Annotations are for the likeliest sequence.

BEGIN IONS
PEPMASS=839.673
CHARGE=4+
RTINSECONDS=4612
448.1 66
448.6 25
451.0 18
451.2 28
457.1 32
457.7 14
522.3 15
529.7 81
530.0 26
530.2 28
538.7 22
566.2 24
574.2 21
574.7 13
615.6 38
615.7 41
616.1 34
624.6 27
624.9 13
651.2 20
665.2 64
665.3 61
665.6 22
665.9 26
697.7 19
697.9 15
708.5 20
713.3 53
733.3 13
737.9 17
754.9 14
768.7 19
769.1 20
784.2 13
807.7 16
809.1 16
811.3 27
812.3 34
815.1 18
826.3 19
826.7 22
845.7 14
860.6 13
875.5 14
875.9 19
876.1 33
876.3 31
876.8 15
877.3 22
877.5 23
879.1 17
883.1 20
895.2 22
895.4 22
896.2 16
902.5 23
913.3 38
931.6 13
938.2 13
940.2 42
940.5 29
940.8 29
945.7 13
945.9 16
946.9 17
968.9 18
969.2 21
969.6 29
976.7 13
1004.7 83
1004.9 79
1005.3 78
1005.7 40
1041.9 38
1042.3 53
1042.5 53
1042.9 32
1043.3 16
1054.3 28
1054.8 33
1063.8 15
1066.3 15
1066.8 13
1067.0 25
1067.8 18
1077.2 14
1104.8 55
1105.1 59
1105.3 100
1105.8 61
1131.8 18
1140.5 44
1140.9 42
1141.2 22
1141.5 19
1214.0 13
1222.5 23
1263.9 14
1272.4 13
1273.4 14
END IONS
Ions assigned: 769.1 (y13++) | 826.3 (y14++ +D) | 876.1 (y15++ +V) | 940.2 (y16++ +E) | 1004.7 (y17++ +E) | 1054.8 (y18++ +V) | 1105.3 (y19++ +T) | 1140.5 (y20++ +A) | 566.2 (b3 +(+304.21)-GFG) | 713.3 (b4 +F) | 812.3 (b5 +V) | 913.3 (b6 +T) | 945.9 (b15++) | 1042.3 (b25+++) | 895.4 (b6-H2O)
Sequence: (+304.21)-GFGFVTYATVEEVDAAMNARPHK(+114.03)VDGR, probability 0.60; another sequence or form, probability 0.40
Neutral mass: 3354.663 Da

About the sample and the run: This one is from Homo sapiens. The sample: material: pluripotent stem cell chromatin; extract: anti-PCGF3+5 chromatin immunoprecipitation (RIME). Proteolysis was carried out with trypsin. The instrument in this experiment was Orbitrap Fusion Lumos; ions were fragmented by CID. Expect fragment mass errors of up to 0.5 m/z.